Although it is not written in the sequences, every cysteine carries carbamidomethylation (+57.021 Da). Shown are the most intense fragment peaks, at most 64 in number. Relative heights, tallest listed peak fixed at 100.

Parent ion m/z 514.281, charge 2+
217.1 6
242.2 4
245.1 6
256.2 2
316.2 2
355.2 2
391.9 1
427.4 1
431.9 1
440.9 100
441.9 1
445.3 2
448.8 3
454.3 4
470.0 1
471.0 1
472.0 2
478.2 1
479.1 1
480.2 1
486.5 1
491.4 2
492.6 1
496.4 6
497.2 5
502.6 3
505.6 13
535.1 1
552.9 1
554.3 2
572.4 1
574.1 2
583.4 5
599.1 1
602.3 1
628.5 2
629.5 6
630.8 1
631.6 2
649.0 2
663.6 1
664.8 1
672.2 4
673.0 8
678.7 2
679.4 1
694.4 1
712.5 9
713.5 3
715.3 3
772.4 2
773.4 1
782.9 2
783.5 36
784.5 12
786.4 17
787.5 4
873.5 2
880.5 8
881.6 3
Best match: FPAEEVVTK(+8.01) (prob. 0.99)
Formula: C41[13C]6H74N8[15N]2O15
Theoretical neutral mass: 1026.5477 Da
Share of listed intensity explained: 67%
Protein: DNA ligase (ligA, A6QID2)
Residues: 308-316
Species: Staphylococcus aureus
Precursor neutral mass: 1026.547 Da
Order not fixed by the main ion series: T8-K9
Fragment ions:
217.1 6 a2
242.2 4 none
245.1 6 b2
256.2 2 y2
316.2 2 b3
355.2 2 y3
391.9 1 none
427.4 1 none
431.9 1 none
440.9 100 y8++
441.9 1 none
445.3 2 b4
448.8 3 none
454.3 4 y4
470.0 1 none
471.0 1 none
472.0 2 none
478.2 1 none
479.1 1 none
480.2 1 none
486.5 1 none
491.4 2 none
492.6 1 none
496.4 6 none
497.2 5 none
502.6 3 none
505.6 13 prec-H2O++
535.1 1 none
552.9 1 none
554.3 2 none
572.4 1 none
574.1 2 none
583.4 5 y5
599.1 1 none
602.3 1 none
628.5 2 none
629.5 6 none
630.8 1 none
631.6 2 none
649.0 2 none
663.6 1 none
664.8 1 none
672.2 4 none
673.0 8 none
678.7 2 none
679.4 1 none
694.4 1 none
712.5 9 y6
713.5 3 y6 M+1
715.3 3 none
772.4 2 b7
773.4 1 b7 M+1
782.9 2 none
783.5 36 y7
784.5 12 y7 M+1
786.4 17 none
787.5 4 none
873.5 2 none
880.5 8 y8
881.6 3 y8 M+1

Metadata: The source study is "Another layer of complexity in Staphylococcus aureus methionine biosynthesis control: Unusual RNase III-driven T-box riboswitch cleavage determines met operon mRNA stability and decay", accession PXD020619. Sample species: Staphylococcus aureus subsp. aureus str. Newman. Proteins were cut into peptides with trypsin. How were the ions fragmented? By CID. MS2 resolution: low (0.5 m/z tolerance).